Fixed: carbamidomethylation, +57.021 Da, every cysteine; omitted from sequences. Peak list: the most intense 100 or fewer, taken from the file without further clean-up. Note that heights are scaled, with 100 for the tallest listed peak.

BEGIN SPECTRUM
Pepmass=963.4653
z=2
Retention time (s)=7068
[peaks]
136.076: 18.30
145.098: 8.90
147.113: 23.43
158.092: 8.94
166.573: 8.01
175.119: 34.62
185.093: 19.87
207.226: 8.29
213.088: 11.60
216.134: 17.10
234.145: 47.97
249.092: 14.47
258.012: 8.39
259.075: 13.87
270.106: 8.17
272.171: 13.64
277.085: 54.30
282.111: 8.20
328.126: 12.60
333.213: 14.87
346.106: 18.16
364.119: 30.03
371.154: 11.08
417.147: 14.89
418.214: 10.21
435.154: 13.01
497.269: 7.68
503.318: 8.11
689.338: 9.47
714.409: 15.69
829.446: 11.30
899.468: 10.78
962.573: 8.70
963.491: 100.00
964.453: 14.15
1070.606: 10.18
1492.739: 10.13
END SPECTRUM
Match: M[+15.9949]ESALEDLKDAGM[+15.9949]GLVSK, 90%
Modifications: oxidation on M1 and oxidation on M13
Molecular formula: C79H136N20O31S2
Monoisotopic mass: 1924.9122 Da
Share of listed intensity explained: 46%
Backbone bonds with an ion: 7 of 17
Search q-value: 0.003
Protein: Flagellar associated protein (CHLRE_14g614850v5, A0A2K3CXH6)
Species: Chlamydomonas reinhardtii
Stretches of unproven order: M1-E2, L5-M13, G14-L15
Peak labels: 277.085 is b2, 234.145 is y2, 364.119 is b3, 147.113 is y1, 346.106 is b3-H2O, 216.134 is y2-H2O, 417.147 is b4-H2O, 333.213 is y3, 249.092 is a2, 259.075 is b2-H2O, 435.154 is b4, 213.088 is b2-CH4SO, 829.446 is y9-CH4SO, 371.154 is b4-CH4SO, 503.318 is y5

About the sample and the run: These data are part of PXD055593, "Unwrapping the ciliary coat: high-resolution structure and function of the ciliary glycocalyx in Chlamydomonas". The sample is from Chlamydomonas reinhardtii. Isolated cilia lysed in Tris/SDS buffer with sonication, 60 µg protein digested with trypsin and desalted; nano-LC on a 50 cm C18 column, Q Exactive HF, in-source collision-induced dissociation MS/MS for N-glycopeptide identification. Sample conditions: strain: M32; genotype: wild type; material: isolated cilia. Digestion was done with trypsin. Data were collected with HCD fragmentation on Q Exactive HF.